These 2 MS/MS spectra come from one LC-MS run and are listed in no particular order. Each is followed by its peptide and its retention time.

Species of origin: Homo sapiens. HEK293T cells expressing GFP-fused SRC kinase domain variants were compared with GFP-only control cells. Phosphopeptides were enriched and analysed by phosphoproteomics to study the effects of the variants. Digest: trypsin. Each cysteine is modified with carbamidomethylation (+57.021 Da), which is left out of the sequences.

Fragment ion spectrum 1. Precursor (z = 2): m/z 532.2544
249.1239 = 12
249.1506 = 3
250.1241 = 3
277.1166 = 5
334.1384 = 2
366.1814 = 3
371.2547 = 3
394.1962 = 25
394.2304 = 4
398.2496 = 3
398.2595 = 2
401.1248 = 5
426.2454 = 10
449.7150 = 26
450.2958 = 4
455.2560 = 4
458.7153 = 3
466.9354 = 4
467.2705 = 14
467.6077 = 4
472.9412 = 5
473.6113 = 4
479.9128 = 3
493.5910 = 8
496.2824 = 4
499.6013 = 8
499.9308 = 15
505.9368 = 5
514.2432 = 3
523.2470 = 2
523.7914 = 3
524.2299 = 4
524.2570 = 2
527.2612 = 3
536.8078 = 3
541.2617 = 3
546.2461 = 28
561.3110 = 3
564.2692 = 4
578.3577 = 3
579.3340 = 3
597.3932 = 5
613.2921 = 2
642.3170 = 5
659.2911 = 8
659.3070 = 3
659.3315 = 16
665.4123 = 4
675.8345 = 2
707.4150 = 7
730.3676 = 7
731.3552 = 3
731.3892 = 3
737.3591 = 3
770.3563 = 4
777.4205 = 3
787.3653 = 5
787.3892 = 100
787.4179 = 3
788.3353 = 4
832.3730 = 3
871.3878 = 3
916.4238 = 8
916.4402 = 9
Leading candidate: FEGAIY[+79.9663]RK, probability 0.99
Ion assignments:
249.1239 = 12 a2
249.1506 = 3 n/a
250.1241 = 3 n/a
277.1166 = 5 b2
334.1384 = 2 b3
366.1814 = 3 n/a
371.2547 = 3 n/a
394.1962 = 25 y6++
394.2304 = 4 n/a
398.2496 = 3 n/a
398.2595 = 2 n/a
401.1248 = 5 n/a
426.2454 = 10 n/a
449.7150 = 26 y7-H2O++
450.2958 = 4 n/a
455.2560 = 4 n/a
458.7153 = 3 y7++
466.9354 = 4 n/a
467.2705 = 14 n/a
467.6077 = 4 n/a
472.9412 = 5 n/a
473.6113 = 4 n/a
479.9128 = 3 n/a
493.5910 = 8 n/a
496.2824 = 4 n/a
499.6013 = 8 n/a
499.9308 = 15 n/a
505.9368 = 5 n/a
514.2432 = 3 n/a
523.2470 = 2 parent-H2O++
523.7914 = 3 n/a
524.2299 = 4 n/a
524.2570 = 2 n/a
527.2612 = 3 n/a
536.8078 = 3 n/a
541.2617 = 3 n/a
546.2461 = 28 y3
561.3110 = 3 n/a
564.2692 = 4 n/a
578.3577 = 3 n/a
579.3340 = 3 n/a
597.3932 = 5 n/a
613.2921 = 2 n/a
642.3170 = 5 n/a
659.2911 = 8 n/a
659.3070 = 3 n/a
659.3315 = 16 y4
665.4123 = 4 n/a
675.8345 = 2 n/a
707.4150 = 7 n/a
730.3676 = 7 y5
731.3552 = 3 n/a
731.3892 = 3 n/a
737.3591 = 3 n/a
770.3563 = 4 y6-NH3
777.4205 = 3 n/a
787.3653 = 5 n/a
787.3892 = 100 y6
787.4179 = 3 n/a
788.3353 = 4 n/a
832.3730 = 3 n/a
871.3878 = 3 n/a
916.4238 = 8 y7
916.4402 = 9 n/a
RT: 18.0 min

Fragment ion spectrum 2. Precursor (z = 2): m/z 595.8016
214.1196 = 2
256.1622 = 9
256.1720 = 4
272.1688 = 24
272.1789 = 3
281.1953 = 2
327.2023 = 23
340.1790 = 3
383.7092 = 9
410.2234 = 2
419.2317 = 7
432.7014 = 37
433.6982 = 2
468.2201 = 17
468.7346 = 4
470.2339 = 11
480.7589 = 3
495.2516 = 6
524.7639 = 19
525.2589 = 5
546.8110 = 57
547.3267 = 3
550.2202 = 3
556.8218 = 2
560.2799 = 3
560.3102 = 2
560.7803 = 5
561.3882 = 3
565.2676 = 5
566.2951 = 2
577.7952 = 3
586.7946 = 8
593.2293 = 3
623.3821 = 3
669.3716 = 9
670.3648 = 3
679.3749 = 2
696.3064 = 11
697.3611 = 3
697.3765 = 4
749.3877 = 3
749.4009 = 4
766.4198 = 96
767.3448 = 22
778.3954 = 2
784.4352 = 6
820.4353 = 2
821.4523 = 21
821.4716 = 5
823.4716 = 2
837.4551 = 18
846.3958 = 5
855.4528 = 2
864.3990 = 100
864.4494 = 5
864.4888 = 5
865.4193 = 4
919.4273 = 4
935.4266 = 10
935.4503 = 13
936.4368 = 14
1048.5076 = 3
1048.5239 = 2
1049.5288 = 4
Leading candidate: AALAPAKES[+79.9663]PR, probability 0.99
Ion assignments:
214.1196 = 2 n/a
256.1622 = 9 b3
256.1720 = 4 n/a
272.1688 = 24 y2
272.1789 = 3 n/a
281.1953 = 2 n/a
327.2023 = 23 b4
340.1790 = 3 n/a
383.7092 = 9 y7-H3PO4++
410.2234 = 2 n/a
419.2317 = 7 y8-H3PO4++
432.7014 = 37 y7++
433.6982 = 2 n/a
468.2201 = 17 y8++
468.7346 = 4 n/a
470.2339 = 11 y4-H3PO4
480.7589 = 3 n/a
495.2516 = 6 n/a
524.7639 = 19 y9++
525.2589 = 5 n/a
546.8110 = 57 parent-H3PO4++
547.3267 = 3 n/a
550.2202 = 3 n/a
556.8218 = 2 n/a
560.2799 = 3 y10++
560.3102 = 2 n/a
560.7803 = 5 n/a
561.3882 = 3 n/a
565.2676 = 5 n/a
566.2951 = 2 n/a
577.7952 = 3 n/a
586.7946 = 8 parent-H2O++
593.2293 = 3 int. PAKES[+79.9663]
623.3821 = 3 b7
669.3716 = 9 y6-H3PO4
670.3648 = 3 n/a
679.3749 = 2 n/a
696.3064 = 11 y5
697.3611 = 3 n/a
697.3765 = 4 n/a
749.3877 = 3 n/a
749.4009 = 4 n/a
766.4198 = 96 y7-H3PO4
767.3448 = 22 y6
778.3954 = 2 n/a
784.4352 = 6 n/a
820.4353 = 2 n/a
821.4523 = 21 b9-H3PO4
821.4716 = 5 n/a
823.4716 = 2 n/a
837.4551 = 18 y8-H3PO4
846.3958 = 5 y7-H2O
855.4528 = 2 n/a
864.3990 = 100 y7
864.4494 = 5 n/a
864.4888 = 5 n/a
865.4193 = 4 n/a
919.4273 = 4 b9
935.4266 = 10 y8
935.4503 = 13 n/a
936.4368 = 14 n/a
1048.5076 = 3 n/a
1048.5239 = 2 y9
1049.5288 = 4 n/a
RT: 15.4 min